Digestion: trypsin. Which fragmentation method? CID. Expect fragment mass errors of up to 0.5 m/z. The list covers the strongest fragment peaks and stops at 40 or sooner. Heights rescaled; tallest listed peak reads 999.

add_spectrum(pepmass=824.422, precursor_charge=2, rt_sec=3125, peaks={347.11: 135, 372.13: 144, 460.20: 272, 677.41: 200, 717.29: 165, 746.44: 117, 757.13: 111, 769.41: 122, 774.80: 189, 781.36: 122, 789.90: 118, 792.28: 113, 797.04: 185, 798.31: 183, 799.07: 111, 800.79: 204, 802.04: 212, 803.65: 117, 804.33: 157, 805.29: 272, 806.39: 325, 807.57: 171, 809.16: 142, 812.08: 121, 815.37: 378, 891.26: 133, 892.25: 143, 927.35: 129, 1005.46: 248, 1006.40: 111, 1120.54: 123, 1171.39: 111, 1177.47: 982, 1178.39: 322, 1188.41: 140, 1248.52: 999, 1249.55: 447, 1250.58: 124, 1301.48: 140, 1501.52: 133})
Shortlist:
  VSNVAGDNACSGILTVK - 0.99
Modifications: none
Calculated mass: 1646.8298 Da
Explained intensity: 61%
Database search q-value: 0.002
Measured neutral mass: 1646.829 Da
Fragment annotation: 347.11 (y3 +TVK), 460.20 (y4 +L), 717.29 (y7 +SGI), 891.26 (y9 +AC), 1005.46 (y10 +N), 1120.54 (y11 +D), 1177.47 (y12 +G), 1248.52 (y13 +A), 774.80 (y16 2+ +SNV), 757.13 (b8), 1188.41 (b13), 1301.48 (b14 +L), 1501.52 (b16 +TV), 1171.39 (b13-NH3), 372.13 (a4), 815.37 (prec-H2O 2+), 1006.40 (y10 M+1), 1178.39 (y12 M+1), 1249.55 (y13 M+1)